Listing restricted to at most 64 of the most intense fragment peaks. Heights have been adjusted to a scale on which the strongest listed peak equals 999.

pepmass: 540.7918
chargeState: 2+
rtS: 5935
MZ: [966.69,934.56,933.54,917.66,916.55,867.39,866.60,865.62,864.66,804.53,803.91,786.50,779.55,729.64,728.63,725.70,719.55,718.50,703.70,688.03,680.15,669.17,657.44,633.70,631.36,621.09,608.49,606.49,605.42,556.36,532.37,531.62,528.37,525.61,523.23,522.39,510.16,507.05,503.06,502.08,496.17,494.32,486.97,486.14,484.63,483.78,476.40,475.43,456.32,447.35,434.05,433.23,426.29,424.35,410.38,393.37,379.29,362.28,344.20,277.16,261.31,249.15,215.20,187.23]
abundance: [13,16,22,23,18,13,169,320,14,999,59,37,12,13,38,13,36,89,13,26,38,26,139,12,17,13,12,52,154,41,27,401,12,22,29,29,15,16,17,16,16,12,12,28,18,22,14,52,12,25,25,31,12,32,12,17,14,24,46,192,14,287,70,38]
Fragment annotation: 556.36: y4, 657.44: y5 +T, 804.53: y6 +F, 917.66: y7 +L, 277.16: b2 +YL, 424.35: b3 +F, 786.50: y6-H2O, 249.15: a2, 531.62: precursor-H2O 2+
Peptide candidates:
  YLFTYFVK (prob. 0.99)
Modified residues: none | Elemental formula: C57H77N9O12 | Precursor error: -0.1 ppm | Matched intensity: 53% | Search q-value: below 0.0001 | Species: Staphylococcus aureus | Observed mass: 1079.569 Da | Order not shown by the fragments: Y5-K8

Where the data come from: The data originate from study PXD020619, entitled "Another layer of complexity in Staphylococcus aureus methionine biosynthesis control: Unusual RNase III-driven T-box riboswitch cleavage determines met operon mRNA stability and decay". Derived from Staphylococcus aureus subsp. aureus str. Newman. Recorded for this sample: strain: Newman; material: cells; medium: chemically defined medium without methionine; treatment: methionine addition after methionine deprivation; dose: 10 mM methionine; time: 240 min after methionine addition; method: Orbitrap Elite, label-free. The protease here was trypsin. Ion dissociation was performed by CID. Fragment masses are of low resolution, good to about 0.5 m/z.